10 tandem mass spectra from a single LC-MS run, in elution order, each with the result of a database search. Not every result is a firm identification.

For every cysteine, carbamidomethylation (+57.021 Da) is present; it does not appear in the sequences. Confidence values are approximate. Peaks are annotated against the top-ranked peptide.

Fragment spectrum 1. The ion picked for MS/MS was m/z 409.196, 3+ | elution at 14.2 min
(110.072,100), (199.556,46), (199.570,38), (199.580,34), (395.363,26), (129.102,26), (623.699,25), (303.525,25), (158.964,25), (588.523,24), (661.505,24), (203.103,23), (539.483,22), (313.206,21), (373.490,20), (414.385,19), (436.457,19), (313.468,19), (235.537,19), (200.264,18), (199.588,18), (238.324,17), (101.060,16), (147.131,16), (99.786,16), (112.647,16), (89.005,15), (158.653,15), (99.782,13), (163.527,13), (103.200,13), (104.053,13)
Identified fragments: none made
Shortlist: not identified
Observed mass: 1224.566 Da

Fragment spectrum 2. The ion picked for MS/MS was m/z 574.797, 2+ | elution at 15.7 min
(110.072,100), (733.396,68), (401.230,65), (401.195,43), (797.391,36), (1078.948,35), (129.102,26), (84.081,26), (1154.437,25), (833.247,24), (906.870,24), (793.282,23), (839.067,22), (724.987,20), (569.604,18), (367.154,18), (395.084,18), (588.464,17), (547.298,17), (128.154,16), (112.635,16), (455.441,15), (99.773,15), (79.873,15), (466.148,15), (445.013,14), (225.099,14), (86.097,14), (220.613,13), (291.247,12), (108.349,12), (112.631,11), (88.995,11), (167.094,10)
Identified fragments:
547.298 y_4
797.391 y_6 +SY
733.396 y_6-CH4SO
84.081 K-NH3 immonium
86.097 L/I immonium
110.072 H immonium
Shortlist:
1. LTHSYM(ox)KPR	35%
2. something unlisted	65%
Observed mass: 1147.579 Da

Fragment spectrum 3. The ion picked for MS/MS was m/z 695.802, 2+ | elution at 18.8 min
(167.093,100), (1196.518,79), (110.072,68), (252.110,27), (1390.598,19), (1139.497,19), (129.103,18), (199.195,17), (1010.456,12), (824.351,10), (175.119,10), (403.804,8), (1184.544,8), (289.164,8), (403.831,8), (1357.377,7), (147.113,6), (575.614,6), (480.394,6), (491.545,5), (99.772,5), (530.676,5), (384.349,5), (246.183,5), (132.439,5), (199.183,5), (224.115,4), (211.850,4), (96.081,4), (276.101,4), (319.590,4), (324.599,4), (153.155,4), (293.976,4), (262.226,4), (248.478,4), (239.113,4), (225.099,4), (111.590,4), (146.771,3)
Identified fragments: none made
Shortlist: not identified
Observed mass: 1389.589 Da

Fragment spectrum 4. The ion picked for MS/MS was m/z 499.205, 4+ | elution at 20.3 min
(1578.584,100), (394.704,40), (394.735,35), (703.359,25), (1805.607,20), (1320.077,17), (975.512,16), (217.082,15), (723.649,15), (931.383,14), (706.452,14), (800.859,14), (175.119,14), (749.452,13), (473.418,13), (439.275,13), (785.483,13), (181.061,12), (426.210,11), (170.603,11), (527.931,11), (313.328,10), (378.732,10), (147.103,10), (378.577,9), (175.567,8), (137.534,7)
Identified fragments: none made
Shortlist: no peptide assigned
Observed mass: 1992.791 Da

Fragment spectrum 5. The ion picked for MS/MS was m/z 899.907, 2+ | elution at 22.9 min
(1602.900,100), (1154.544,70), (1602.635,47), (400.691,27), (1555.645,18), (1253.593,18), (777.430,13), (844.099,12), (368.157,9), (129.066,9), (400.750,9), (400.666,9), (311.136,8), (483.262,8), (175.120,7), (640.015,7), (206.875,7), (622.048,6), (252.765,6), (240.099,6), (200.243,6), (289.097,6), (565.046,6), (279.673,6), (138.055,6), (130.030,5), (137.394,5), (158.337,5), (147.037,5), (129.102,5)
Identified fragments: none made
Shortlist: unassigned
Observed mass: 1797.799 Da

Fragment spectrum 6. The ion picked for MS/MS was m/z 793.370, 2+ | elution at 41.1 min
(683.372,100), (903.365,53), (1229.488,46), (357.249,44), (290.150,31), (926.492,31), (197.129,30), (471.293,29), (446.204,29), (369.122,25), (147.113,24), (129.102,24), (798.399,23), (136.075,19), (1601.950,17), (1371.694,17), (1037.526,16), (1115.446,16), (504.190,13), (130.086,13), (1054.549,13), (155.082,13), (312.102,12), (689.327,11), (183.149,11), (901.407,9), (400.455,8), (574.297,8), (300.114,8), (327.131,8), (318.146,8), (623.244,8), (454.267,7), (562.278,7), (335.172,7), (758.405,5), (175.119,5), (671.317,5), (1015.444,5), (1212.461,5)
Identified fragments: none made
Shortlist: no confident match
Observed mass: 1584.725 Da

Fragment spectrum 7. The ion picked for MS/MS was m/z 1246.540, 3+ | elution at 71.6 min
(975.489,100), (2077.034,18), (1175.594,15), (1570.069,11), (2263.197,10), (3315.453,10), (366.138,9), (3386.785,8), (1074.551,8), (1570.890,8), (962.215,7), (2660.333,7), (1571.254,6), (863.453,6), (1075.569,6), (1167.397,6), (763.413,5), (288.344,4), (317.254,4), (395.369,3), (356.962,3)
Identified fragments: none made
Shortlist: no peptide assigned
Observed mass: 3736.598 Da

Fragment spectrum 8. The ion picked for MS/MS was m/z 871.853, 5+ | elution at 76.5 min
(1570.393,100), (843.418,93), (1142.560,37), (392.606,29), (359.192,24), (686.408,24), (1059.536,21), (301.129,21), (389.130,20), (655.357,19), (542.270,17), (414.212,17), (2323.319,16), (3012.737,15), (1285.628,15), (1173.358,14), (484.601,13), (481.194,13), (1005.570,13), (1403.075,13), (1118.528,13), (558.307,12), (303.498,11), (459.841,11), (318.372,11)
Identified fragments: none made
Shortlist: unassigned
Observed mass: 4354.229 Da

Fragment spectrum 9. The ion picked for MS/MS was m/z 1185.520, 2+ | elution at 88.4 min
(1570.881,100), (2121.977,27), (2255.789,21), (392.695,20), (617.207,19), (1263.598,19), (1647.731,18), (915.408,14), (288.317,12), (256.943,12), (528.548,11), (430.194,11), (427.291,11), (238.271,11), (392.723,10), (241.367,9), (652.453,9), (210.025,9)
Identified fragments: none made
Shortlist: none found
Observed mass: 2369.025 Da

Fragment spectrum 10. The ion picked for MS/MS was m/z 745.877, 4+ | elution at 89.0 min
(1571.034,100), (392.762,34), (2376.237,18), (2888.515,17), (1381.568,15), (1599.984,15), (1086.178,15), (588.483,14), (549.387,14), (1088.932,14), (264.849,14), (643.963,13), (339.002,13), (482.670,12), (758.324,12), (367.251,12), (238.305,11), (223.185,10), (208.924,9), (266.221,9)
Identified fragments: none made
Shortlist: no peptide assigned
Observed mass: 2979.479 Da

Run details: This sample is of Schistosoma mansoni origin. Experimental condition: material: esophageal fragment; time: adult, 45 days after mouse infection. Protease for the digest: trypsin.